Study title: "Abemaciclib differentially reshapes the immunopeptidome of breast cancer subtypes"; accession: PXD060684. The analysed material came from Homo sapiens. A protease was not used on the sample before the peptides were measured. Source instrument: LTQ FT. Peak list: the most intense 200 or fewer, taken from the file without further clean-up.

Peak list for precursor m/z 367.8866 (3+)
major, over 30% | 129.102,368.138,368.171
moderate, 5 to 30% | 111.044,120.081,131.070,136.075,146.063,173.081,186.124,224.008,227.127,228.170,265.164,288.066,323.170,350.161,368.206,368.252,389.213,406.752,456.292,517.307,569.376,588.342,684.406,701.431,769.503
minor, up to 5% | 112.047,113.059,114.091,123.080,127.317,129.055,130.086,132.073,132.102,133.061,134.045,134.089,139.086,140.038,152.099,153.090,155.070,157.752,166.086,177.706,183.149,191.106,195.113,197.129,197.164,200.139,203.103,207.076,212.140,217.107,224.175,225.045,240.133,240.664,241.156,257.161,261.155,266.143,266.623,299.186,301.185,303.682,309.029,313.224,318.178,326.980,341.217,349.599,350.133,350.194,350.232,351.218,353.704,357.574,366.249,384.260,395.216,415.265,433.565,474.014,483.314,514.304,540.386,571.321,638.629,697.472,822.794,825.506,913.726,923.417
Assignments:
* 133.061 = y1 +N
* 261.155 = y2 +K
* 318.178 = y3 +G
* 389.213 = y4 +A
* 195.113 = y4 2+
* 517.307 = y5 +K
* 588.342 = y6 +A
* 701.431 = y7 +L
* 351.218 = y7 2+
* 415.265 = y8 2+ +K
* 514.304 = b4
* 571.321 = y6-NH3
* 684.406 = y7-NH3
* 406.752 = y8-NH3 2+
* 456.292 = y9-NH3 2+
* 146.063 = a1
Possible sequences:
- [Acetyl]-MVKLAKAGKN (firm)
Molecular formula: C48H88N14O13S; Error: +0.3 ppm; Source protein: Nucleolin (NCL, P19338); Protein's organism: Homo sapiens; Measured neutral mass: 1100.638 Da